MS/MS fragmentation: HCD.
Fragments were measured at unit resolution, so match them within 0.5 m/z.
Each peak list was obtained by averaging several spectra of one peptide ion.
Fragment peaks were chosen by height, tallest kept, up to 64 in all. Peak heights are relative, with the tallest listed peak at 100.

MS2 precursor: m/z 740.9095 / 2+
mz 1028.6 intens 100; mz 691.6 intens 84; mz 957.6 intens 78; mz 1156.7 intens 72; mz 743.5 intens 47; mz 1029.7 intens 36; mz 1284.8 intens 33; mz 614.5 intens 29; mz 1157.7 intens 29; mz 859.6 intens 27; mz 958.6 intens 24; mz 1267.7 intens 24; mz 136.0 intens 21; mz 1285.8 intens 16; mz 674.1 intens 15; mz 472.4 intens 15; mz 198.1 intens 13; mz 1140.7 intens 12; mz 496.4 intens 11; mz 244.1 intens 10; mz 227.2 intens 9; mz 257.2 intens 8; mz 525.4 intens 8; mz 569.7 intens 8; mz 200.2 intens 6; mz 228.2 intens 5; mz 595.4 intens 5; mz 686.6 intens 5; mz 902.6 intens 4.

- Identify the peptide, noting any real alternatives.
  1. VPQQAVDEAAALLR [secure, 99%]

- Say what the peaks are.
  y4 at 472.4, a5 at 496.4, y5-H2O at 525.4, a6 at 595.4, y6 at 614.5, y13²⁺ at 691.6, y7 at 743.5, y9 at 957.6, y9 isotope at 958.6, y10 at 1028.6, y10 isotope at 1029.7, y11 at 1156.7, y11 isotope at 1157.7, y12-NH3 at 1267.7, y12 at 1284.8, y12 isotope at 1285.8

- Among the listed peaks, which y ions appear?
  y4, y6, y7, y9, y10, y11, y12 and y13.

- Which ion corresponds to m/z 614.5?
  m/z 614.5 is y6: the last 6 residues (AAALLR), charge 1+.